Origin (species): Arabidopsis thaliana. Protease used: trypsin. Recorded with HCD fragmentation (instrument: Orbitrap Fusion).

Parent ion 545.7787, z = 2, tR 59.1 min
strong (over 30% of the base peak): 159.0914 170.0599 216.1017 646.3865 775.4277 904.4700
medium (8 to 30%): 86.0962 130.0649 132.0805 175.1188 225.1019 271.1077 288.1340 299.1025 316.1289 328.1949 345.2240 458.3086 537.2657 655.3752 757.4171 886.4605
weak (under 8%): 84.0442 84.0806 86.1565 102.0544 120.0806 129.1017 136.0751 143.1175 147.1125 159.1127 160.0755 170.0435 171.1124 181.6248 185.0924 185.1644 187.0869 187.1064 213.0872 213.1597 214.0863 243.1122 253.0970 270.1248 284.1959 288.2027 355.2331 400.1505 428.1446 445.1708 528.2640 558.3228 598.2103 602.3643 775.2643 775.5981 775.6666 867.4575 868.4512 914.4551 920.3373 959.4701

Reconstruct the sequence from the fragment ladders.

The precursor has m/z 545.7787 and charge 2+, which gives a neutral mass of 1089.543 Da.

y ions: C-terminus first, starting mass water plus a proton (19.018):
y1 175.1188: +156.1010 = R
y2 288.2027: +113.0839 = L/I
y3 345.2240: +57.0213 = G
y4 458.3086: +113.0846 = L/I
y6 646.3865: +188.0779 = a gap that could be G + M, or S + T
y7 775.4277: +129.0412 = E
y8 904.4700: +129.0423 = E
The whole peptide (MH+) lies 186.08 above the last y ion, matching W

b ladder (N-terminus first), start = proton (1.007):
b2 316.1289: +315.1216 = a gap that could be E + W
b3 445.1708: +129.0419 = E

Partial sequence: WEE<gap 188.0779>LGLR. Any L could be I.

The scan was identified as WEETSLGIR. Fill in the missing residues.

The gap of 188.0779 is TS, calculated 188.080.
Total: 1089.545 Da calculated, 1089.543 Da from the precursor.

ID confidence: confident
Fragment ions: imm(E-H2O) at 84.0442; imm(L/I) at 86.0962; imm(E) at 102.0544; LG-CO internal at 143.1175; imm(W) at 159.0914; LG internal at 171.1124; y1 at 175.1188; LGI internal at 284.1959; a2 at 288.1340; y2 at 288.2027; b2 at 316.1289; y3-NH3 at 328.1949; y3 at 345.2240; b3 at 445.1708; y4 at 458.3086; prec-NH3 2+ at 537.2657; y6 at 646.3865; y7-H2O at 757.4171; y7 at 775.4277; y8-H2O at 886.4605; y8 at 904.4700